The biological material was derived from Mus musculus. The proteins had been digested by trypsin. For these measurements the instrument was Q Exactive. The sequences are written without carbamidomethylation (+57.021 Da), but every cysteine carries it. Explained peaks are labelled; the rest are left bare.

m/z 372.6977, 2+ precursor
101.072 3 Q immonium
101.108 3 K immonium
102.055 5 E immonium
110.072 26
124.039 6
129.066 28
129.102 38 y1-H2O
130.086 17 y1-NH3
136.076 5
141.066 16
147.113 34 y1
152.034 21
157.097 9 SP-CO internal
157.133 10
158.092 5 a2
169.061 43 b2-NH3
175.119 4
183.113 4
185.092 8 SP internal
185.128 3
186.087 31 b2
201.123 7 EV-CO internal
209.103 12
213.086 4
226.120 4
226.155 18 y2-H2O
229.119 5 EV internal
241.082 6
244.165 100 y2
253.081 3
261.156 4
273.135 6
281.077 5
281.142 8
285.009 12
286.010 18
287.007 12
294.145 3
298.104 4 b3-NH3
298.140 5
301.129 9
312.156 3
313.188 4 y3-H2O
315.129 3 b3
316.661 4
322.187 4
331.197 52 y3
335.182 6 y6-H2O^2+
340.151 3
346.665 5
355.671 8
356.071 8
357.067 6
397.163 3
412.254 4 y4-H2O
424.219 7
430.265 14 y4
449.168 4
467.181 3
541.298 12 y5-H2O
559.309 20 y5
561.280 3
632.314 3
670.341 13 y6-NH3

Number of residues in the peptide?
7 residues long.

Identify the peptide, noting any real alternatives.
GQEVSPK
Reliability: 99%
Alternatives: none found